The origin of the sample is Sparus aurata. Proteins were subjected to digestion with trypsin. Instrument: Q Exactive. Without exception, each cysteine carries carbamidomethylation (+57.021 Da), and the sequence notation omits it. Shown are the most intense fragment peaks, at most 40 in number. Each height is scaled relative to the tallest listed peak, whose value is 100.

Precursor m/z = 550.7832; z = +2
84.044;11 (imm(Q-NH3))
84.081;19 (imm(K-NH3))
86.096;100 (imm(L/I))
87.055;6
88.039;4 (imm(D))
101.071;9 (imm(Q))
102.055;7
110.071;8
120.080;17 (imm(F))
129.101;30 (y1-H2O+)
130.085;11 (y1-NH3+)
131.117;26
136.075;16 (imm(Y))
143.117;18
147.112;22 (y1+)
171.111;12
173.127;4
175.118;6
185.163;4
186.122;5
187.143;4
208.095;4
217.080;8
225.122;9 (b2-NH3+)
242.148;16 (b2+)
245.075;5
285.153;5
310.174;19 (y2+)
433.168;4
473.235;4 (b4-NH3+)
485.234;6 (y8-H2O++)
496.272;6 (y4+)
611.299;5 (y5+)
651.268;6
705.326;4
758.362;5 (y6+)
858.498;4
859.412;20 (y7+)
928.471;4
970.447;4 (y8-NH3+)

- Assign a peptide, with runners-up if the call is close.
  LQTFDSVYK
Reliability: confident, 99%